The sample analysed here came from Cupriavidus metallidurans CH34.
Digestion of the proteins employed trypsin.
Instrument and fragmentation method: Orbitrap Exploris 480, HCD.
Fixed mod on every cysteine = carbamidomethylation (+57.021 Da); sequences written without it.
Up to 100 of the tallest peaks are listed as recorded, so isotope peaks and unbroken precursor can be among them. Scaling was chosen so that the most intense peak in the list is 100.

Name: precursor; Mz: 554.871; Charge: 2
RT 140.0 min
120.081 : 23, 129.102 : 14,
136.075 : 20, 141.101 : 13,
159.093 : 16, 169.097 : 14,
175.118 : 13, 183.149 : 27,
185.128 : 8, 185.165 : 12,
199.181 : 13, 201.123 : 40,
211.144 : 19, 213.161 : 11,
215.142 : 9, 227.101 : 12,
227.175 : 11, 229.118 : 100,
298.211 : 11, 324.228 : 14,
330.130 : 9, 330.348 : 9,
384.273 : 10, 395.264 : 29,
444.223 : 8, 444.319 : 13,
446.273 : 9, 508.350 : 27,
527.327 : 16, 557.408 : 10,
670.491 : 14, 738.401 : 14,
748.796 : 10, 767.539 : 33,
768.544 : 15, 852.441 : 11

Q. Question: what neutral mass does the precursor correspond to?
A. Computed: 1107.727 Da. Method: (m/z − 1.00728) × 2.

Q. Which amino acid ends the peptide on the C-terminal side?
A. K (lysine).

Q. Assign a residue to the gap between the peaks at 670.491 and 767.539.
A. Gap 97.048: proline (P), residue mass 97.053.

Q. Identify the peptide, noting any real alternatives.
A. VEIPLIAIIK
Reliability: 99%

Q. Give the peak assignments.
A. y4 at 444.319, y5 at 557.408, y6 at 670.491, y7 at 767.539, y7++ at 384.273, b2 at 229.118, y1-H2O at 129.102, a2 at 201.123, internal-LIA at 298.211, internal-IPL at 324.228, internal-PLIA at 395.264, internal-PLIAI at 508.350, y7 isotope at 768.544

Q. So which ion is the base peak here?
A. Ion b2 is the peak at m/z 229.118: the first 2 residues (VE), charge 1+.

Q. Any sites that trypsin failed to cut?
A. No site was missed.

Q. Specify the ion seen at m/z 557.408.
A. The ion y5 accounts for m/z 557.408: the last 5 residues (IAIIK), charge 1+.

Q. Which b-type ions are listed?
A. b2.